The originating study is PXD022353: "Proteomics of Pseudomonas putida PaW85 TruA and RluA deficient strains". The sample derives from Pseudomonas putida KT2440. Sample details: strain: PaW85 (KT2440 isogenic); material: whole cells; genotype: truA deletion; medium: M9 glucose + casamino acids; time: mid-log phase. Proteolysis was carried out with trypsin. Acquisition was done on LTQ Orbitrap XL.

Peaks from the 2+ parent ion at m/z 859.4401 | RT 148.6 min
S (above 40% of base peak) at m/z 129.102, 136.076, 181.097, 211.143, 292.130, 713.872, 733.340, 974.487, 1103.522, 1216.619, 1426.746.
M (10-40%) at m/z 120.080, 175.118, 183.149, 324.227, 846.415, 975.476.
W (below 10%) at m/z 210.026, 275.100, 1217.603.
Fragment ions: [(175.12, "y1 +R"), (733.34, "y6"), (846.42, "y7 +L"), (974.49, "y9 +GA"), (1103.52, "y10 +E"), (1216.62, "y11 +I"), (1426.75, "y13 +PL"), (713.87, "y13 2+"), (292.13, "b2 +YQ"), (275.10, "b2-NH3"), (183.15, "internal PL-CO"), (211.14, "internal PL"), (324.23, "internal PLI"), (136.08, "immonium Y")]
Top candidate: YQPLIEGALGNC[Carbamidomethyl]QVR
Confidence: 99%
Modified residues: carbamidomethylation on C12; Bond coverage: 7 of 14; Protein: Ribosomal RNA small subunit methyltransferase C (rsmC, Q88PT7); Species: Pseudomonas putida